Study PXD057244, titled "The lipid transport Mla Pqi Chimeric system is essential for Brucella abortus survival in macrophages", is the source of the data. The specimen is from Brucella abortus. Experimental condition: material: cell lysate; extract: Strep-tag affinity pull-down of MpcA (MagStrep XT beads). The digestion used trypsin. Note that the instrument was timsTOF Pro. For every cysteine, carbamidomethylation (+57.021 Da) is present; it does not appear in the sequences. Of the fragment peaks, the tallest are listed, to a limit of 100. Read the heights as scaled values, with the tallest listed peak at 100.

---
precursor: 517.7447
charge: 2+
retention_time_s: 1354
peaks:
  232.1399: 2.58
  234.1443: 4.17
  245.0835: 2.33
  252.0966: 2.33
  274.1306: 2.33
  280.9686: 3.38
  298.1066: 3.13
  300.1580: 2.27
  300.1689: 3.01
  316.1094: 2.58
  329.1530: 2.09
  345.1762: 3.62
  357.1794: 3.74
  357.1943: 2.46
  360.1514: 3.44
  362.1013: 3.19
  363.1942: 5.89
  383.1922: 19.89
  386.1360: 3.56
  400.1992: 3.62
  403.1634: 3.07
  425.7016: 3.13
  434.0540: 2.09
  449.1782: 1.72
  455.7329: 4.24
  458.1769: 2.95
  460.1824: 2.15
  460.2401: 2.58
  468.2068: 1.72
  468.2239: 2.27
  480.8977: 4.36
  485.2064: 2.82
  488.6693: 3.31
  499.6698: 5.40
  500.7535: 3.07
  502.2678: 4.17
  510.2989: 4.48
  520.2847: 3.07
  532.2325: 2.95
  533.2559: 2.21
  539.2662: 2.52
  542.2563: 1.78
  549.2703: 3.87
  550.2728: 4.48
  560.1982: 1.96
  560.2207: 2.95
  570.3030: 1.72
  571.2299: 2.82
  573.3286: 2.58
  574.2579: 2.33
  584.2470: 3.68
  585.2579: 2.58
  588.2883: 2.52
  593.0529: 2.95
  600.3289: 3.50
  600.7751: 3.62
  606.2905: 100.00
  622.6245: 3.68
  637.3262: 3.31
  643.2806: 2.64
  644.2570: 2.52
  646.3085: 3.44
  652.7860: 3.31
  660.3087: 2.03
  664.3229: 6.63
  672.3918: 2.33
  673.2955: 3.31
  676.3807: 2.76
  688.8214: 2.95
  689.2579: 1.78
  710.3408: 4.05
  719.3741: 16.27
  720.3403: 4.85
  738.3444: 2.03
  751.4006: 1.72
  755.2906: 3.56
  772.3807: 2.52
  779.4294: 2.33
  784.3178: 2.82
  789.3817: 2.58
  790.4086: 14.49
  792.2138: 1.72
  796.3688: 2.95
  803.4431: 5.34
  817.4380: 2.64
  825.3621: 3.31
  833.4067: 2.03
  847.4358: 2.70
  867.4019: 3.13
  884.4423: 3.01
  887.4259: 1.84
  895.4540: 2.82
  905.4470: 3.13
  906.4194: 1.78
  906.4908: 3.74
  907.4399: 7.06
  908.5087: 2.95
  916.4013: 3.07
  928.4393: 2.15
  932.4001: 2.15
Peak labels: y5+ at 606.2905, y6+ at 719.3741, y7+ at 790.4086, y3+ at 363.1942, y2+ at 234.1443, y4+ at 549.2703, internal-DAIG at 357.1794, y3-H2O+ at 345.1762, b3-H2O+ at 298.1066, y8+ at 905.4470, internal-WES at 403.1634, y4-NH3+ at 532.2325, b3+ at 316.1094, y5-H2O+ at 588.2883, internal-IGW at 357.1943, internal-DAI at 300.1580, internal-GWES at 460.1824, y8-H2O+ at 887.4259, b5-H2O+ at 468.2068
Proposed peptide: EDAIGWESK [confident, 99%]
Formula: C45H67N11O17
Mass error: +3.1 ppm
Backbone bonds with an ion: 7 of 8
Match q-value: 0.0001
Protein match: Lipoprotein (BruAb2_0273, Q579H7)
Location: 220-228
Organism: Brucella abortus